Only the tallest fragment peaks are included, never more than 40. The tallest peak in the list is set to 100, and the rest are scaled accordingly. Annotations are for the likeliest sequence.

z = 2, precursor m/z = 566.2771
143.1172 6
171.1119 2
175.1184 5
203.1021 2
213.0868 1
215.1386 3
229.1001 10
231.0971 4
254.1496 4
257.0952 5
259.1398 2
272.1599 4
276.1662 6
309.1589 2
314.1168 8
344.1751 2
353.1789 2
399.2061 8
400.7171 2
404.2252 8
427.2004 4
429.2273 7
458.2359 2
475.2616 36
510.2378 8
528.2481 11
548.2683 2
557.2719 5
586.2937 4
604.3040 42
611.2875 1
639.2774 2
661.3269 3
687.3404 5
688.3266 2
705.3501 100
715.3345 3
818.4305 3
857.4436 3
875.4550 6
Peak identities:
mz,ion
175.1184,y(1) +R
276.1662,y(2) +T
404.2252,y(3) +Q
475.2616,y(4) +A
604.3040,y(5) +E
705.3501,y(6) +T
353.1789,y(6)^2
818.4305,y(7) +L
875.4550,y(8) +G
257.0952,b(2) +C[+39.9949]L
314.1168,b(3) +G
427.2004,b(4) +L
528.2481,b(5) +T
259.1398,y(2)-17
458.2359,y(4)-17
586.2937,y(5)-18
687.3404,y(6)-18
688.3266,y(6)-17
344.1751,y(6)-18^2
400.7171,y(7)-18^2
857.4436,y(8)-18
429.2273,y(8)-18^2
510.2378,b(5)-18
639.2774,b(6)-18
229.1001,a(2)
399.2061,a(4)
557.2719,parent-18^2
143.1172,internal LG-28
171.1119,internal LG
203.1021,internal TE-28
213.0868,internal TE-18
215.1386,internal LT
231.0971,internal TE
254.1496,internal GLT-18
272.1599,internal GLT
Likeliest peptide: C[+39.9949]LGLTEAQTR
ID confidence: 0.75
Also possible: anything else (prob. 0.25)
Neutral mass: 1130.540 Da

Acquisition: In terms of species, the sample is from Mus musculus. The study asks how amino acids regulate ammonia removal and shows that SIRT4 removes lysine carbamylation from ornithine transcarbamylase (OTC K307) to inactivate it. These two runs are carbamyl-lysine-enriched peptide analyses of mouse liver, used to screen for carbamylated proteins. The proteins underwent trypsin digestion. The instrument was Orbitrap Fusion Lumos, and the fragmentation method was HCD.